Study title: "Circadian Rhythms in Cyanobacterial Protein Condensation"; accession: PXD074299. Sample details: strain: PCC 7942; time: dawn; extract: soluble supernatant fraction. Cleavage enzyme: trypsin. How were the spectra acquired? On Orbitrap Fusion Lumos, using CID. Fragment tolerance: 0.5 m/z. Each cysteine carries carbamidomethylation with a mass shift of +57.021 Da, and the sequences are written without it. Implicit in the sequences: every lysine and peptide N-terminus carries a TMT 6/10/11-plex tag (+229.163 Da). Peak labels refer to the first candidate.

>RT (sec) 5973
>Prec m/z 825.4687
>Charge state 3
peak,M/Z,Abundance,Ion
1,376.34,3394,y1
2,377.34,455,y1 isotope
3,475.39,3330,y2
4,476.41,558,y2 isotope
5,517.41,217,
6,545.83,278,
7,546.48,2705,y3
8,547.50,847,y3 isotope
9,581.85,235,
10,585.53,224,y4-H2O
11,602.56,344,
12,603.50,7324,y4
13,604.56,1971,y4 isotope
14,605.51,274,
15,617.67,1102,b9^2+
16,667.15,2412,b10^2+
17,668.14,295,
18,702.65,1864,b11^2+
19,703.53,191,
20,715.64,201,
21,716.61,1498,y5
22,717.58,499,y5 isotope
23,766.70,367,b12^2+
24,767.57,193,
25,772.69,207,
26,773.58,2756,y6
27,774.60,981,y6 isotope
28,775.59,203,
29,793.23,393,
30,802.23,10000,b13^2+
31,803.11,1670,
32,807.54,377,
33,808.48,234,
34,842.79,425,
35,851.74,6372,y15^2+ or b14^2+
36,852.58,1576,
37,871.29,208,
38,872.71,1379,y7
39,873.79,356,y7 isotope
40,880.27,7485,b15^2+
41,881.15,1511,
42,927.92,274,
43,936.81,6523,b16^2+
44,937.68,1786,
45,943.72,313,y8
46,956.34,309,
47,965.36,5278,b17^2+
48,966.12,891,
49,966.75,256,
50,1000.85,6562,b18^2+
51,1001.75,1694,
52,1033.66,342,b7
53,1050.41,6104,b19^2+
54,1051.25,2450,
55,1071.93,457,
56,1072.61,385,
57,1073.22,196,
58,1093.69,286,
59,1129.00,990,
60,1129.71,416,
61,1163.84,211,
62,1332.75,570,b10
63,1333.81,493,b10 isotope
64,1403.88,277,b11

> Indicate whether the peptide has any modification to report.
Negative.

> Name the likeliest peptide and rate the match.
- SETPEFIEAVAQAVGLGAVK, 0.99